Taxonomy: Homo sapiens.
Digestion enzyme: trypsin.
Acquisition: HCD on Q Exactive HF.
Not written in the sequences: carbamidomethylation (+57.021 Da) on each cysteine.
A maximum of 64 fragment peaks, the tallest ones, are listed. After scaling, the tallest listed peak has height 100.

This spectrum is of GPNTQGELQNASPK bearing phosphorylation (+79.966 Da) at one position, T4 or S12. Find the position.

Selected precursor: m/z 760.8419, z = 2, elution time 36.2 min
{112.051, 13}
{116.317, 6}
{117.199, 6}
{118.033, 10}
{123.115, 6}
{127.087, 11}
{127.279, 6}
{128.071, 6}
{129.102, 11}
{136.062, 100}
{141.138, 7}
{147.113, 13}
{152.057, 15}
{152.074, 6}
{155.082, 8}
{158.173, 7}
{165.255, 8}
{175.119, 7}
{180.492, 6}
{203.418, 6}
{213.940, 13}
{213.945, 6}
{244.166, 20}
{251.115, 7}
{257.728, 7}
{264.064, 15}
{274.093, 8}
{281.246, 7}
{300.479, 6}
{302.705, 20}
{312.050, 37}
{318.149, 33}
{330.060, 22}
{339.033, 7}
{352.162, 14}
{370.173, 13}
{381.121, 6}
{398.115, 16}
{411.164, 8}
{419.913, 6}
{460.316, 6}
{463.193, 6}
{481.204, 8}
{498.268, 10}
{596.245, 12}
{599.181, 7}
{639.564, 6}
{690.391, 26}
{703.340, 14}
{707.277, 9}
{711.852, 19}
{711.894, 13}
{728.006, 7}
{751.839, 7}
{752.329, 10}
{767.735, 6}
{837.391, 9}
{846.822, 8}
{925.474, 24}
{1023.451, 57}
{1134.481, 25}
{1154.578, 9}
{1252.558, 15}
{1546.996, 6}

Ion(s) b4 at 370.173, y5 at 596.245 and y9 at 1023.451: match for S12, no match for T4. The location is S12: GPNTQGELQNAS[Phospho]PK.

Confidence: secure
Explained peaks:
y9: 1023.45
y10-17: 1134.48
y9-98: 925.47
y2: 244.17
precursor-98^2: 711.85
y11: 1252.56
b4-18: 352.16
b4: 370.17
y1: 147.11
y5: 596.25
y1-18: 129.10
a2: 127.09
y5-98: 498.27
precursor-17^2: 752.33
y7: 837.39
y6-17: 707.28
y11-98: 1154.58
b5-17: 481.20
b2: 155.08
y3: 411.16
precursor-18^2: 751.84
b3-18: 251.12